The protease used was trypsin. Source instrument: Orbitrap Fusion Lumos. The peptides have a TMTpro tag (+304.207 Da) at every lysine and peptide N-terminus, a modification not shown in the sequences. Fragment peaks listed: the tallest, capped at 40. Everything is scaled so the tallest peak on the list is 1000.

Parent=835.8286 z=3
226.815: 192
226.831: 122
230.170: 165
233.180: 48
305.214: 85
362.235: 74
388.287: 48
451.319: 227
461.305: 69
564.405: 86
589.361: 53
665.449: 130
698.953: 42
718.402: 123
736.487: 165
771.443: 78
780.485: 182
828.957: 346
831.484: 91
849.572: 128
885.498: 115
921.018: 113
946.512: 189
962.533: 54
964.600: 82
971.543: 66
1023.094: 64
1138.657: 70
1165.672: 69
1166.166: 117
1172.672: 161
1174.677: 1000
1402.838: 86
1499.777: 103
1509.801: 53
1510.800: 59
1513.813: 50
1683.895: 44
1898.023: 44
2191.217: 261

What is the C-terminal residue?
Lysine (K).

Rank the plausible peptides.
GVQEIDYKDIATLK (prob. 99%)

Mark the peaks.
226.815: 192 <?>
226.831: 122 <?>
230.170: 165 <?>
233.180: 48 <?>
305.214: 85 <whole tag>
362.235: 74 <b1>
388.287: 48 <?>
451.319: 227 <y1>
461.305: 69 <b2>
564.405: 86 <y2>
589.361: 53 <b3>
665.449: 130 <y3>
698.953: 42 <y7 2+>
718.402: 123 <b4>
736.487: 165 <y4>
771.443: 78 <b8 2+>
780.485: 182 <y8 2+>
828.957: 346 <b9 2+>
831.484: 91 <b5>
849.572: 128 <y5>
885.498: 115 <b10 2+>
921.018: 113 <b11 2+>
946.512: 189 <b6>
962.533: 54 <b12-H2O 2+>
964.600: 82 <y6>
971.543: 66 <b12 2+>
1023.094: 64 <y12 2+>
1138.657: 70 <?>
1165.672: 69 <?>
1166.166: 117 <?>
1172.672: 161 <?>
1174.677: 1000 <?>
1402.838: 86 <?>
1499.777: 103 <?>
1509.801: 53 <?>
1510.800: 59 <?>
1513.813: 50 <?>
1683.895: 44 <?>
1898.023: 44 <?>
2191.217: 261 <?>

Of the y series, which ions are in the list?
y1, y2, y3, y4, y5, y6, y7, y8 and y12.